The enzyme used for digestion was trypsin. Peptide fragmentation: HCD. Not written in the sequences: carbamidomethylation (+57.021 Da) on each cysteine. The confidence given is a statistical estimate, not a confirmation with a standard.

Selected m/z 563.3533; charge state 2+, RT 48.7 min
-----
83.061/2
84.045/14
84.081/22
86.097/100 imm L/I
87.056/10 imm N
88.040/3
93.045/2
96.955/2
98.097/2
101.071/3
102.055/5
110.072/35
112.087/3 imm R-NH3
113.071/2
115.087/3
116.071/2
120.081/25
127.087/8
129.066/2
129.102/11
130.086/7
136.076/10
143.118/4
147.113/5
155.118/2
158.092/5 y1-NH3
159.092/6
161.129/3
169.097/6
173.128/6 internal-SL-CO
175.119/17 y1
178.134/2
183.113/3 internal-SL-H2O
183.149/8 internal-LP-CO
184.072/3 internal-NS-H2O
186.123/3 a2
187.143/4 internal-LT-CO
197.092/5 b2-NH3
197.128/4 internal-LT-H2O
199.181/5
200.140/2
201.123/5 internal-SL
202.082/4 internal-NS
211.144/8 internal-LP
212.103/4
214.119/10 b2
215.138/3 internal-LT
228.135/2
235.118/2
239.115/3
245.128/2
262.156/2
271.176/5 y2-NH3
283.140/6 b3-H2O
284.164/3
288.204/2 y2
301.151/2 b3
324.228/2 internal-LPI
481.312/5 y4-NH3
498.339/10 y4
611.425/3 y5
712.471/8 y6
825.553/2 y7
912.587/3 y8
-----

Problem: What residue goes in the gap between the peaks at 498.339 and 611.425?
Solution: Measured gap 113.086 versus residue mass 113.084: a match to leucine or isoleucine (L/I).

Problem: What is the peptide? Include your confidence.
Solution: VNSLTLPILR
Certainty: 99%
Competing matches: n/a

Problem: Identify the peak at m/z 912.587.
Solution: The ion at m/z 912.587 is y8, corresponding to the last 8 residues (SLTLPILR), charge 1+.

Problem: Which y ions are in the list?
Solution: y1, y2, y4, y5, y6, y7 and y8.